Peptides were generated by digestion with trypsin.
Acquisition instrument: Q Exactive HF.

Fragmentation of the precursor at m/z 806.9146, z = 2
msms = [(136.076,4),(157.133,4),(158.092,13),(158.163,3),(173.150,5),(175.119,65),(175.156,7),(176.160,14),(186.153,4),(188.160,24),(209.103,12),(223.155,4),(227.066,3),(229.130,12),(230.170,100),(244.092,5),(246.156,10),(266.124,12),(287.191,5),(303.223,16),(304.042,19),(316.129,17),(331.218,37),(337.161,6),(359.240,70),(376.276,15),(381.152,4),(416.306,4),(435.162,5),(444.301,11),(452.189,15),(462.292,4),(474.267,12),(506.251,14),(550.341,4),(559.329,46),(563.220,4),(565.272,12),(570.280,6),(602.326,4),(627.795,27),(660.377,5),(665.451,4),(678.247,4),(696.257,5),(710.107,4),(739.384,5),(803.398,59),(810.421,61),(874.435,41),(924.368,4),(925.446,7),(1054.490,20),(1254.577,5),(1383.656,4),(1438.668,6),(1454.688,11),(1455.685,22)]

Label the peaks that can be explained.
m/z 175.119: y1+
m/z 246.156: y2+
m/z 359.240: y3+
m/z 474.267: y4+
m/z 602.326: y5+
m/z 739.384: y6+
m/z 810.421: y7+
m/z 925.446: y8+
m/z 1054.490: y9+
m/z 331.218: b1+
m/z 444.301: b2+
m/z 559.329: b3+
m/z 803.398: b5+
m/z 874.435: b6+
m/z 506.251: b7++
m/z 570.280: b8++
m/z 1254.577: b9+
m/z 627.795: b9++
m/z 158.092: y1-NH3+
m/z 229.130: y2-NH3+
m/z 303.223: a1+
m/z 416.306: a2+
m/z 209.103: AH internal
m/z 244.092: QD internal
m/z 266.124: HQ internal
m/z 337.161: AHQ internal
m/z 381.152: HQD internal
m/z 452.189: DAHQ internal
m/z 230.170: whole tag

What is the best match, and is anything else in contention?
[TMT6plex]-TLDEDAHQDIAR 90%

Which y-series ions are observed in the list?
y1, y2, y3, y4, y5, y6, y7, y8 and y9.

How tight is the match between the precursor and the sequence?
theoretical_mz=806.9101; error=+5.6 ppm.

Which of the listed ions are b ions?
b1, b2, b3, b5, b6, b7, b8 and b9.

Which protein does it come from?
Phenazine biosynthesis-like domain-containing protein 2 (Pbld2, Q9CXN7), residues 29 to 40.